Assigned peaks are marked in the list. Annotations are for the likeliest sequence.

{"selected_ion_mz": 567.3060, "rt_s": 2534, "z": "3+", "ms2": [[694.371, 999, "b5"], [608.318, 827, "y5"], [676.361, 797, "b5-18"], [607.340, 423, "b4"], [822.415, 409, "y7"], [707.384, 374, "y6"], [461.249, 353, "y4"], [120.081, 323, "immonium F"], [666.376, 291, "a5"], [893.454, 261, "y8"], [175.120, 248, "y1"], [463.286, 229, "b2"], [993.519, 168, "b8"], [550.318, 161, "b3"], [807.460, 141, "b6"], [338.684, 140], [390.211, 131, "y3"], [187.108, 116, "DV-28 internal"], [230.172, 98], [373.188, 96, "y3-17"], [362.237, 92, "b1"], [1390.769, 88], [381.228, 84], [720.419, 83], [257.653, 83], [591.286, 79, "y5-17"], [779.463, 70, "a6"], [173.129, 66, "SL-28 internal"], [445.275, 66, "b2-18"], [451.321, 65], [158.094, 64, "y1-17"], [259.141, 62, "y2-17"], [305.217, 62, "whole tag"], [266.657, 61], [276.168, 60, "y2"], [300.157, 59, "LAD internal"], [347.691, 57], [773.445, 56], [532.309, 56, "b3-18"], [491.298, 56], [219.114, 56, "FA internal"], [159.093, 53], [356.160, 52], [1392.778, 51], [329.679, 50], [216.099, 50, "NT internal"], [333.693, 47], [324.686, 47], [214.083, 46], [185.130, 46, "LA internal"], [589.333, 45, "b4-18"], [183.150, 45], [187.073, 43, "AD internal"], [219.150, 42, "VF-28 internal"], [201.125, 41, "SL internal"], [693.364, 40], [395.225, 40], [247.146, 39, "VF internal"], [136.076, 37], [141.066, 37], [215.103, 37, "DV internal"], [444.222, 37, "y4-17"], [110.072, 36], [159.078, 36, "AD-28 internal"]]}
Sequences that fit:
#1 [+304.2071]-GTSGSLADVFANTR (prob. 0.99)
Modified residues: a TMTpro tag on the N-terminus
Chemical formula: C66[13C]7H119N19[15N]2O25
Calculated mass: 1698.8862 Da
Precursor mass error: +5.9 ppm
Share of listed intensity explained: 84%
From protein: Disco-interacting protein 2 homolog B (Dip2b, Q3UH60)
Location: 198-211
Taxon: Mus musculus

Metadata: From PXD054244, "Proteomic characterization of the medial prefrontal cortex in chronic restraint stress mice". The material is from Mus musculus. Recorded for this sample: material: medial prefrontal cortex. Enzyme used for proteolysis: trypsin. Spectra were acquired on Orbitrap Fusion Lumos.